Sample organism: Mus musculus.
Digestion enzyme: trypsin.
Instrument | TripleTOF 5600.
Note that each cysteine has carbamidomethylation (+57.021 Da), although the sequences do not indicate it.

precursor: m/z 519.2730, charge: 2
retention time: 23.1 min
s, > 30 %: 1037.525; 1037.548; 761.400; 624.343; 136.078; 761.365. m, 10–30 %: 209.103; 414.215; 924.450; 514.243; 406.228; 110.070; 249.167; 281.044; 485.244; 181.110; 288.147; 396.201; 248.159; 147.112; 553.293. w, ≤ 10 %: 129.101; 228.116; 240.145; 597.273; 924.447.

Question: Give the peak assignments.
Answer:
110.070 → imm. H
129.101 → y1-H2O
136.078 → imm. Y
147.112 → y1
209.103 → int. HA
248.159 → y2
396.201 → b3-H2O
406.228 → y4
414.215 → b3
485.244 → b4
553.293 → y5
624.343 → y6
761.400 → y7
924.450 → y8

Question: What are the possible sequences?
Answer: LYHAFSATK 99%